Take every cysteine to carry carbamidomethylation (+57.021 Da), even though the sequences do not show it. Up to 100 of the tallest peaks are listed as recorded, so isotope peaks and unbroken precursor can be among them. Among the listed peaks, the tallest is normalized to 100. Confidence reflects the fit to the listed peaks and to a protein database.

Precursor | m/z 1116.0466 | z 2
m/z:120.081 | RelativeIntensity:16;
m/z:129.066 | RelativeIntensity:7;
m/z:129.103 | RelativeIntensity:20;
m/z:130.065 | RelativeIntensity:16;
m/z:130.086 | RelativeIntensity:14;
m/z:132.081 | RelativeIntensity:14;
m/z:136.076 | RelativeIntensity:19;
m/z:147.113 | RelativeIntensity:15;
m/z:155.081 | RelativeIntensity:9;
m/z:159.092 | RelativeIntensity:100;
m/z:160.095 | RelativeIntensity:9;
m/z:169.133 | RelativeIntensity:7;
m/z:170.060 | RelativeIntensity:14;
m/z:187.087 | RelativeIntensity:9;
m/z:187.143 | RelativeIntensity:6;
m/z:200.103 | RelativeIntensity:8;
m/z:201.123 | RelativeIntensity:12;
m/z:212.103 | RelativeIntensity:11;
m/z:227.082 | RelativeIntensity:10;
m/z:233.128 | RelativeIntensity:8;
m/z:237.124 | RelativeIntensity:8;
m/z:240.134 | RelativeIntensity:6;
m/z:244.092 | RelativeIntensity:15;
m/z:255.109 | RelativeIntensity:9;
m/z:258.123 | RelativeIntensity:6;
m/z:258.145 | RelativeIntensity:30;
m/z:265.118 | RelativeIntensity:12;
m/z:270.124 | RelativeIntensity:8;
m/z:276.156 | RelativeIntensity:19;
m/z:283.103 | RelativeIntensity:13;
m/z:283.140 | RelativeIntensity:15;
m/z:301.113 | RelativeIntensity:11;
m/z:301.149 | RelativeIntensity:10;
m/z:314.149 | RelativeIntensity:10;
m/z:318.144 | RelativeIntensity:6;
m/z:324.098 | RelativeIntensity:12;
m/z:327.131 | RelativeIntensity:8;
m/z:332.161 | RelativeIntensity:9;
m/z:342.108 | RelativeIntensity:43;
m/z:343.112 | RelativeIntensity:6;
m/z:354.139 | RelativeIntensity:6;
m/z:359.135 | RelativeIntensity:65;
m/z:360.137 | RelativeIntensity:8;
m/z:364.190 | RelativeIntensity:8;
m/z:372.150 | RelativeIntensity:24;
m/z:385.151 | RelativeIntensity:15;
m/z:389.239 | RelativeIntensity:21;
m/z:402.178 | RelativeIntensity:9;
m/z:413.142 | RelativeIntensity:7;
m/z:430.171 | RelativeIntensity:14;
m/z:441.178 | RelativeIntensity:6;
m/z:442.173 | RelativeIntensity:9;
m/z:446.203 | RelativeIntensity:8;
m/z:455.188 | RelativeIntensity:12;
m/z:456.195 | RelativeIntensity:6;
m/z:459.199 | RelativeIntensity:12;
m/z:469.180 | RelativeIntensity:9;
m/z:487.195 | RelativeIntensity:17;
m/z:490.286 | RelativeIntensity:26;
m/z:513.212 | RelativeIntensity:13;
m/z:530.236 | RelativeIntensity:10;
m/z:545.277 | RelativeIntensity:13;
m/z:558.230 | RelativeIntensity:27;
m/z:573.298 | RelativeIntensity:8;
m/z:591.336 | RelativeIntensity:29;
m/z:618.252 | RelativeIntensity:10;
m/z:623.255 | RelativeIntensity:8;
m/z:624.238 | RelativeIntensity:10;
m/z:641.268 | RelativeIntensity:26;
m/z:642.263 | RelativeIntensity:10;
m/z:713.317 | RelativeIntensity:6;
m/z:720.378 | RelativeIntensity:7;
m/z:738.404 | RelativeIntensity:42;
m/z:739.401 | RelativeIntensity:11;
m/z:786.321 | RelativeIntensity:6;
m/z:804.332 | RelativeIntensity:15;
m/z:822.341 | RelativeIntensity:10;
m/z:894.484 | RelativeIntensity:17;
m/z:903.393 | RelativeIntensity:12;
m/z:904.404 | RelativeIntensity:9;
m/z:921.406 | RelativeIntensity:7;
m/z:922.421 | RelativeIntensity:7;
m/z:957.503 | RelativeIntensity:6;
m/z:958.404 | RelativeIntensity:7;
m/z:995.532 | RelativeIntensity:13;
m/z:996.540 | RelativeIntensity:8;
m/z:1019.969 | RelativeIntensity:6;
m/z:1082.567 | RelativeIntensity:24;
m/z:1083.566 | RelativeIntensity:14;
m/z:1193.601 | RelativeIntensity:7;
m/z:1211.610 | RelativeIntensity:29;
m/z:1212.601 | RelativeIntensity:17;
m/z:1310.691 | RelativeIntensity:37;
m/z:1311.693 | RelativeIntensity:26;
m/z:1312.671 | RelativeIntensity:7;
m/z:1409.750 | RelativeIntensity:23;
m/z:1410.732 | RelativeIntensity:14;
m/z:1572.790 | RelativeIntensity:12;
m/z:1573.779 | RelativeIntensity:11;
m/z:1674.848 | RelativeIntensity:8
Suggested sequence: WGDAGATYVVESTGVFTTIEK
Posterior probability: 99%
Next best: none in contention
Mass error: -0.3 ppm
Share of listed intensity explained: 63%
Bond coverage: 17 of 20
Order not shown by the fragments: W1-D3, G14-V15
Ions assigned: imm. F at 120.081, int AG at 129.066, y1-H2O at 129.103, y1-NH3 at 130.086, imm. Y at 136.076, y1 at 147.113, imm. W at 159.092, imm. W 13C at 160.095, int AGA at 200.103, int TY-CO at 237.124, int GDA at 244.092, y2-H2O at 258.145, int TY at 265.118, y2 at 276.156, int GDAG at 301.113, int AGAT at 301.149, b3 at 359.135, b3 13C at 360.137, y3 at 389.239, a4 at 402.178, b4 at 430.171, a5 at 459.199, b5-H2O at 469.180, b5 at 487.195, y4 at 490.286, a6 at 530.236, b6 at 558.230, y5 at 591.336, b7-H2O at 641.268, y6-H2O at 720.378, y6 at 738.404, y6 13C at 739.401, b8-H2O at 804.332, b8 at 822.341, y8 at 894.484, b9-H2O at 903.393, b9-H2O 13C at 904.404, b9 at 921.406, y9 at 995.532, y9 13C at 996.540, y10 at 1082.567, y10 13C at 1083.566, y11-H2O at 1193.601, y11 at 1211.610, y12 at 1310.691, y12 13C at 1311.693, y13 at 1409.750, y14 at 1572.790

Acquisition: Source species: Salmo salar. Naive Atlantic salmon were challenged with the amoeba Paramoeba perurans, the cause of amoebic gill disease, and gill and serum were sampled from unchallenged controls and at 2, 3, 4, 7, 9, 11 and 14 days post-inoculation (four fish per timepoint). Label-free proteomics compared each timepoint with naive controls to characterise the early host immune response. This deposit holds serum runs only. Sample details: material: blood serum. Digestion was done with trypsin. Data were collected with HCD fragmentation on Q Exactive.